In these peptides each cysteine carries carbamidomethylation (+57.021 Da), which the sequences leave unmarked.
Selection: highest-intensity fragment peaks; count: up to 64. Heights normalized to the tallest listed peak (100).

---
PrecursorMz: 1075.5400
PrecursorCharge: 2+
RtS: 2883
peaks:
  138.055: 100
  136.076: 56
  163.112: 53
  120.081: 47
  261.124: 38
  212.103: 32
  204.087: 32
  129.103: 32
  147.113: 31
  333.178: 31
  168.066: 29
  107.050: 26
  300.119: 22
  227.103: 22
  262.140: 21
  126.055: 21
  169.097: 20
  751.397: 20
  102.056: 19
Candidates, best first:
1. YPNPEEGEGVLTLSFALADK (confidence 0.90)
Molecular formula: C97H148N22O33; Theoretical neutral mass: 2149.0579 Da; Share of listed intensity explained: 45%; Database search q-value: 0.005; Measured neutral mass: 2149.065 Da
Labelled peaks: y_1 +K at 147.113 | y_2 +D at 262.140 | y_3 +A at 333.178 | y_7 at 751.397 | b_2 +YP at 261.124 | y_1-18 at 129.103 | Imm-E at 102.056 | Imm-F at 120.081 | Imm-Y at 136.076

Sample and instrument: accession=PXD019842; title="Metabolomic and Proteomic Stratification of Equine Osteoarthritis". Sample origin: Equus caballus. Experimental condition: material: synovial fluid; extract: native (no depletion). The proteins had been digested by trypsin. The data come from Q Exactive.